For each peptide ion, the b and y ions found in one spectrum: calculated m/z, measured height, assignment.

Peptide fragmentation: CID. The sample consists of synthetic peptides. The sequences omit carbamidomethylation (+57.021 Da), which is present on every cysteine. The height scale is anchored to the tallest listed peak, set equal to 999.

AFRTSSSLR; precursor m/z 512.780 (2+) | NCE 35
175.1190	310	y1
219.1128	70	b2
288.2030	56	y2
375.2350	267	y3
403.7276	155	y7++
425.7245	98	b8++
462.2671	155	y4
476.2616	84	b4
477.2618	127	y8++
549.2991	295	y5
563.2936	70	b5
650.3468	999	y6
737.3577	366	b7
806.4479	28	y7
850.4418	647	b8

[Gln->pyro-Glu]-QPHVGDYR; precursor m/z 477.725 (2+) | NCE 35
175.1190	50	y1
209.0921	100	b2
338.1823	939	y2
346.1510	310	b3
373.6826	839	y6++
422.2090	20	y7++
445.2194	390	b4
453.2092	70	y3
502.2408	50	b5
510.2307	999	y4
609.2991	340	y5
617.2678	579	b6
746.3580	90	y6
780.3311	40	b7

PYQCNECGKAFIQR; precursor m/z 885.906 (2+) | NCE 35
261.1234	37	b2
303.1775	175	y2
389.1819	212	b3
416.2616	287	y3
490.2607	25	y8++
549.2126	100	b4
554.7820	62	y9++
563.3300	674	y4
611.8035	50	y10++
634.3671	999	y5
663.2555	75	b5
678.2790	12	b11++
691.8188	187	y11++
755.8481	612	y12++
762.4621	162	y6
792.2981	200	b6
798.8503	12	b13++
819.4835	562	y7
837.3798	699	y13++
952.3287	100	b7
979.5142	737	y8
1009.3502	25	b8
1108.5568	337	y9
1137.4452	350	b9
1208.4823	237	b10
1222.5997	412	y10
1355.5507	225	b11
1382.6304	500	y11
1468.6348	200	b12
1510.6890	87	y12
1596.6934	150	b13
1673.7523	12	y13

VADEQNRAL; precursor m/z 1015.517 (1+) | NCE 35
473.2831	10	y4
601.3416	140	y5
657.2839	10	b6
730.3842	999	y6
813.3849	180	b7
845.4112	50	y7
884.4221	80	b8
916.4483	20	y8

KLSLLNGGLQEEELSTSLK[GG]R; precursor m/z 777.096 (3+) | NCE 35
242.1863	20	b2
329.2183	10	b3
359.7140	20	y5++
403.2299	40	y6++
417.2568	190	y2
442.3024	60	b4
459.7720	70	y7++
512.8111	40	b10++
524.2933	40	y8++
530.3409	290	y3
555.3865	140	b5
577.3324	60	b11++
588.8146	30	y9++
617.3729	549	y4
641.8537	80	b12++
653.3359	70	y10++
669.4294	80	b6
706.3750	290	b13++
717.3652	30	y11++
718.4206	639	y5
726.4509	60	b7
762.9171	120	b14++
783.4723	50	b8
805.4526	999	y6
806.4330	430	b15++
830.9286	110	y14++
856.9569	60	b16++
887.9501	140	y15++
896.5564	130	b9
900.4729	70	b17++
918.5367	350	y7
944.4922	90	y16++
957.0150	20	b18++
1001.0342	40	y17++
1024.6150	150	b10
1044.5502	90	y18++
1047.5793	150	y8
1078.0839	210	b19++
1101.0923	80	y19++
1153.6576	90	b11
1176.6219	70	y9
1282.7002	60	b12
1305.6644	40	y10
1411.7427	90	b13
1524.8268	30	b14

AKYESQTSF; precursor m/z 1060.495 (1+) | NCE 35
354.1660	30	y3
363.2027	50	b3
482.2245	30	y4
492.2453	230	b4
579.2773	190	b5
698.2991	30	y6
707.3359	260	b6
808.3835	609	b7
861.3625	350	y7
895.4156	999	b8
989.4575	60	y8

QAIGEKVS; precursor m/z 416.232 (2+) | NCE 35
200.1030	184	b2
205.1183	61	y2
313.1870	224	b3
314.1767	41	b6++
316.6843	377	y6++
333.2133	999	y3
352.2029	20	y7++
363.7109	214	b7++
370.2085	20	b4
462.2558	133	y4
499.2511	41	b5
519.2773	846	y5
627.3461	71	b6
632.3614	347	y6
703.3985	20	y7
726.4145	82	b7

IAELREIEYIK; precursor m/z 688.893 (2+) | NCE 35
260.1969	100	y2
314.1711	20	b3
423.2602	350	y3
427.2551	20	b4
477.7664	50	b8++
532.3110	649	y8++
552.3028	120	y4
559.2980	100	b9++
583.3562	80	b5
596.8323	100	y9++
615.8401	20	b10++
632.3508	120	y10++
665.3868	100	y5
712.3988	110	b6
794.4294	60	y6
825.4828	180	b7
950.5306	40	y7
954.5255	999	b8
1063.6146	50	y8
1117.5887	939	b9
1192.6572	40	y9
1230.6729	819	b10
1263.6943	10	y10

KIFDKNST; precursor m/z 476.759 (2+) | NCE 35
207.0975	39	y2
225.1214	79	y4++
242.1863	118	b2
356.1690	26	y6++
373.7134	53	b6++
389.2547	53	b3
412.7111	53	y7++
417.2294	263	b7++
449.2354	263	y4
504.2816	171	b4
564.2624	105	y5
632.3766	145	b5
711.3308	999	y6
746.4196	53	b6
824.4149	605	y7

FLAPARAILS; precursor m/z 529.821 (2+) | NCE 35
219.1339	130	y2
261.1598	599	b2
328.6976	10	b6++
332.1969	460	b3
364.2267	200	y7++
399.7452	559	y8++
403.2551	20	y4
420.7581	70	b8++
429.2496	30	b4
456.2873	50	y9++
500.2867	50	b5
559.3562	10	y5
630.3933	20	y6
656.3879	20	b6
727.4250	999	b7
798.4832	719	y8
840.5090	270	b8
911.5673	10	y9

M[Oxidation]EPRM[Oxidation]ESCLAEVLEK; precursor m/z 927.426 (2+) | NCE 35
276.1554	20	y2
277.0853	20	b2
389.2395	140	y3
447.1782	10	b7++
488.3079	220	y4
527.1935	50	b8++
583.7356	100	b9++
617.3505	110	y5
619.2542	150	b10++
683.7755	380	b11++
688.3876	80	y6
733.3096	250	b12++
789.8517	999	b13++
801.4716	40	y7
806.3171	120	b6
853.9080	40	y14++
854.3730	130	b14++
893.3492	150	b7
1048.5343	120	y9
1053.3798	80	b8
1166.4639	90	b9
1177.5769	50	y10
1237.5010	200	b10
1324.6123	20	y11
1366.5436	160	b11
1465.6119	190	b12
1577.7662	20	y13
1578.6960	180	b13
1707.7386	60	b14

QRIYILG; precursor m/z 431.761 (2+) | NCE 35
189.1234	110	y2
285.1670	30	b2
302.2074	20	y3
337.7029	50	b5++
394.2449	999	b6++
398.2510	10	b3
561.3143	30	b4
674.3984	370	b5

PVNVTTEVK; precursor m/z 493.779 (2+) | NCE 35
147.1128	41	y1
197.1284	163	b2
246.1812	143	y2
311.1714	102	b3
375.2238	41	y3
410.2398	102	b4
445.2531	20	y8++
476.2715	184	y4
511.2875	20	b5
577.3192	224	y5
676.3876	143	y6
741.3777	143	b7
790.4305	999	y7
840.4462	61	b8
889.4989	102	y8